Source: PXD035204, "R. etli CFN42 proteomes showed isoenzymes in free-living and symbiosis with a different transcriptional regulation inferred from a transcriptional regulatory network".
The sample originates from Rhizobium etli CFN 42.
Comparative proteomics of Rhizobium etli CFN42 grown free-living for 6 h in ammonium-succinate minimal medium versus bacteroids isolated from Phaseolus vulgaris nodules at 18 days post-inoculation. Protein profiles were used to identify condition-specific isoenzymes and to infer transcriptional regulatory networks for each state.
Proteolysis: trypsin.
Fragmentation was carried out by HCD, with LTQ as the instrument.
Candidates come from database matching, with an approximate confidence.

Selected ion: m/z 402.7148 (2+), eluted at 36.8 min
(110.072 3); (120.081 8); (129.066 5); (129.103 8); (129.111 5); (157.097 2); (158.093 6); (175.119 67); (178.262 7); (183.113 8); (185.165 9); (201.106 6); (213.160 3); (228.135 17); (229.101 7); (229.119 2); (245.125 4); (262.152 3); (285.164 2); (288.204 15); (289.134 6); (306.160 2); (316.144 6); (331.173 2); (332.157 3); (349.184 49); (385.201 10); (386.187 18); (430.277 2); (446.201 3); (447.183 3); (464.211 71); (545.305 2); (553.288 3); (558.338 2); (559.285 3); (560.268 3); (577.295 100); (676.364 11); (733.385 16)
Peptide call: AGVLDSSR
Estimated probability: 0.99
Other possibilities: none close
Modified residues: none; Monoisotopic mass: 803.4137 Da; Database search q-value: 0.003; Organism: Rhizobium etli; Observed mass: 803.415 Da; Termini: one end was not made by the enzyme; Residues whose order the peaks leave open: none
Peak assignments:
| m/z | ion |
|---|---|
| 175.119 | y1 +R |
| 262.152 | y2 +S |
| 349.184 | y3 +S |
| 464.211 | y4 +D |
| 577.295 | y5 +L |
| 676.364 | y6 +V |
| 733.385 | y7 +G |
| 129.066 | b2 +AG |
| 228.135 | b3 +V |
| 158.093 | y1-NH3 |
| 245.125 | y2-NH3 |
| 331.173 | y3-H2O |
| 332.157 | y3-NH3 |
| 446.201 | y4-H2O |
| 447.183 | y4-NH3 |
| 559.285 | y5-H2O |
| 560.268 | y5-NH3 |
| 129.103 | internal GV-CO |
| 157.097 | internal GV |
| 185.165 | internal VL-CO |
| 213.160 | internal VL |
| 229.119 | internal LD |